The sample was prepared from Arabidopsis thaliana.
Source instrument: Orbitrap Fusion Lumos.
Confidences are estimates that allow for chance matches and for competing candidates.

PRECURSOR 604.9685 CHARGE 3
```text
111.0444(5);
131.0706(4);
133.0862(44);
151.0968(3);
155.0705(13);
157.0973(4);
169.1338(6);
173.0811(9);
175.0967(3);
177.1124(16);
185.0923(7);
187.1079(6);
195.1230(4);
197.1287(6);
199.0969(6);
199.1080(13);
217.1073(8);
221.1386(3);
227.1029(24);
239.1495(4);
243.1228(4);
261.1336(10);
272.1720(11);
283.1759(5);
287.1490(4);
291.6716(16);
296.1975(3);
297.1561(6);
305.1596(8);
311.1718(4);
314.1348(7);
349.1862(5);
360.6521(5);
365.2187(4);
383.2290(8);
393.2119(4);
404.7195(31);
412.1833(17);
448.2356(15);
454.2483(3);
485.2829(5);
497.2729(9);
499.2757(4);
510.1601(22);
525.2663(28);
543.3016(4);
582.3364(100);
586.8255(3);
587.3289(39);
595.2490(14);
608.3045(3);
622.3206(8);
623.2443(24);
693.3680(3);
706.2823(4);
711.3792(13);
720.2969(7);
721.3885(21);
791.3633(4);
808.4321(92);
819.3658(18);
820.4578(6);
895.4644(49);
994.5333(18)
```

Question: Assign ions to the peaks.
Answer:
  272.1720 y(2)
  485.2829 y(4)
  582.3364 y(5)
  291.6716 y(5) 2+
  711.3792 y(6)
  808.4321 y(7)
  404.7195 y(7) 2+
  895.4644 y(8)
  448.2356 y(8) 2+
  994.5333 y(9)
  510.1601 b(4)
  623.2443 b(5)
  720.2969 b(6)
  819.3658 b(7)
  693.3680 y(6)-H2O
  586.8255 y(11)-H2O 2+
  297.1561 b(3)-H3PO4
  412.1833 b(4)-H3PO4
  525.2663 b(5)-H3PO4
  622.3206 b(6)-H3PO4
  721.3885 b(7)-H3PO4
  820.4578 b(8)-H3PO4
  595.2490 a(5)
  791.3633 a(7)
  157.0973 int. SP-CO
  169.1338 int. PV-CO
  185.0923 int. SP
  187.1079 int. VS
  197.1287 int. PV
  199.1080 int. PE-CO
  227.1029 int. PE
  296.1975 int. PVV
  311.1718 int. PNV
  314.1348 int. SPE
  383.2290 int. PVVS

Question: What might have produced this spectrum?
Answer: NS(ph)LDIPVVSPEPNVPR
Match confidence: almost certain
Runners-up: none close